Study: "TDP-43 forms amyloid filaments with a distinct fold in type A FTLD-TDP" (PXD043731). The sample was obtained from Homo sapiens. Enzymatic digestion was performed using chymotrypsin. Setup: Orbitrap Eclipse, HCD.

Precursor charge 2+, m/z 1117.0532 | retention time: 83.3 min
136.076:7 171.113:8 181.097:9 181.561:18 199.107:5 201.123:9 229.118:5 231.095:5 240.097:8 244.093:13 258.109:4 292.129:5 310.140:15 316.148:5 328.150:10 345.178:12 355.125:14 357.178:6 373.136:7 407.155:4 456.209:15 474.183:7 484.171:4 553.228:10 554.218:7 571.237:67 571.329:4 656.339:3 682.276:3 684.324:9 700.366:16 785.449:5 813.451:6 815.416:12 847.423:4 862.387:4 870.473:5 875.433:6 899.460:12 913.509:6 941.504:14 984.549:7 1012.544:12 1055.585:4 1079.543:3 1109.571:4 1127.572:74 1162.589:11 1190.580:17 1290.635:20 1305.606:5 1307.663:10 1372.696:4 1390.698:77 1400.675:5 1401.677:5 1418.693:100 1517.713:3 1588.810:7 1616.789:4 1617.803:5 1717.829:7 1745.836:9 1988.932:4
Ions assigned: 1418.693 [b13+]; 1390.698 [a13+]; 1127.572 [b11+]; 571.237 [PTEQD internal]; 1290.635 [b12+]; 700.366 [b6+]; 310.140 [PTE-H2O internal]; 456.209 [QPTE internal]; 355.125 [EQD-H2O internal]; 941.504 [b9+]; 244.093 [QD internal]; 1012.544 [b10+]; 815.416 [y7+]; 328.150 [PTE internal]; 684.324 [PTEQDI internal]; 201.123 [a2+]; 181.097 [PT-H2O internal]; 1745.836 [b16+]; 171.113 [IG internal]; 240.097 [EQ-H2O internal]; 984.549 [a10+]; 373.136 [EQD internal]; 136.076 [immonium Y]; 474.183 [TEQD internal]; 813.451 [b7+]; 913.509 [a9+]; 357.178 [QDI internal]; 785.449 [a7+]; 199.107 [PT internal]; 870.473 [b8+]; 229.118 [b2+]; 292.129 [YQ internal]; 316.148 [b3+]; 1401.677 [b13-NH3+]; 1617.803 [b15+ isotope]; 1400.675 [b13-H2O+]; 407.155 [DYQ internal]; 1616.789 [b15+]; 1988.932 [b18+]; 1109.571 [b11-H2O+]; 258.109 [EQ internal]
Call: LDSLDRIGAADYQPTEQDIL
ID confidence: confident
Calculated monoisotopic mass: 2232.0910 Da | Share of listed intensity explained: 79% | Bond coverage: 13 of 19 | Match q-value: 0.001 | Protein's organism: Homo sapiens | Precursor neutral mass: 2232.092 Da